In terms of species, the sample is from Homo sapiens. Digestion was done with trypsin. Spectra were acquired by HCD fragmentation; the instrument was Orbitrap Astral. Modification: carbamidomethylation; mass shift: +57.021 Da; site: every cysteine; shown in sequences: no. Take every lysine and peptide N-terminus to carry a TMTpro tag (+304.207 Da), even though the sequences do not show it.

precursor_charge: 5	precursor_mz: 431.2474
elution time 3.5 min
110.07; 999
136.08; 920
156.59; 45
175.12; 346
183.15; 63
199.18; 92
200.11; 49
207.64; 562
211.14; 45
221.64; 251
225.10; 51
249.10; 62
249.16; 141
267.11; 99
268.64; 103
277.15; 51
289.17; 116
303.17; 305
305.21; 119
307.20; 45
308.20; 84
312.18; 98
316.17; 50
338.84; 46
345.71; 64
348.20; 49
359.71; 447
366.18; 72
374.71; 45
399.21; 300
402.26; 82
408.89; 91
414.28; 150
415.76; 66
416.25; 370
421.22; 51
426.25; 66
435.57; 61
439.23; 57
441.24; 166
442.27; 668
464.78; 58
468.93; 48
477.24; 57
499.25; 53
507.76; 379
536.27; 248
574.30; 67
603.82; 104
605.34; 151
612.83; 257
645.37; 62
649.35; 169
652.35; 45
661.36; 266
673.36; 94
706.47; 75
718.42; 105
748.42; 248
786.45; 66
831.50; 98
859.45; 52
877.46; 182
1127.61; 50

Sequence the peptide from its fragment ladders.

In neutral form, the 5+ precursor at m/z 431.2474 has a mass of 2151.201 Da.

Stepping through the y ions from the C-terminus, beginning from water plus a proton (19.018):
y1 175.12: +156.10 = R
y2 312.18: +137.06 = H
y3 399.21: +87.03 = S
y4 536.27: +137.06 = H
y5 649.35: +113.08 = L/I
y6 748.42: +99.07 = V
y7 877.46: +129.04 = E
y9 1127.61: +250.15 = maybe H + L/I; order not shown
Spacing between the final y ion and MH+: 1024.60 = a stretch of undetermined residues

b series, N-terminal end first, starting from the mass of a proton (1.007):
b1 442.27: +441.26 = H with the terminal +304.21
b2 605.34: +163.07 = Y
b3 718.42: +113.08 = L/I
b4 831.50: +113.08 = L/I

Joining the ladders at b 831.50 and y 1127.61: 194.11 = perhaps P + P

Result: HYLL(194.11 Da)(250.15 Da)EVLHSHR, incomplete where a mass is shown. Leu and Ile weigh the same, so both are written L.

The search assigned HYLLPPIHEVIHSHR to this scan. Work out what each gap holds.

Gap 194.11 -> PP (194.106)
Gap 250.15 -> IH (250.143)
The peptide's calculated mass is 2151.203 Da.

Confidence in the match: 99%
Annotation: 110.07 is immonium H | 136.08 is immonium Y | 156.59 is y2 2+ | 175.12 is y1 | 183.15 is internal LP-CO | 200.11 is y3 2+ | 211.14 is internal LP | 221.64 is b1 2+ | 225.10 is internal HS | 249.10 is internal HE-H2O | 249.16 is internal YL-CO | 267.11 is internal HE | 268.64 is y4 2+ | 277.15 is internal YL | 303.17 is b2 2+ | 305.21 is tag ion | 308.20 is internal LPP | 312.18 is y2 | 316.17 is y5-H2O 2+ | 338.84 is y8 3+ | 348.20 is internal PIH | 359.71 is b3 2+ | 366.18 is internal HEV | 374.71 is y6 2+ | 399.21 is y3 | 408.89 is y10 3+ | 414.28 is a1 | 416.25 is b4 2+ | 439.23 is y7 2+ | 441.24 is y11 3+ | 442.27 is b1 | 464.78 is b5 2+ | 468.93 is b9 3+ | 477.24 is internal PIHE | 499.25 is y8-NH3 2+ | 507.76 is y8 2+ | 536.27 is y4 | 574.30 is internal PPIHE | 603.82 is y10-H2O 2+ | 605.34 is b2 | 612.83 is y10 2+ | 649.35 is y5 | 652.35 is y11-H2O 2+ | 661.36 is y11 2+ | 673.36 is internal PPIHEV | 718.42 is b3 | 748.42 is y6 | 831.50 is b4 | 859.45 is y7-H2O | 877.46 is y7 | 1127.61 is y9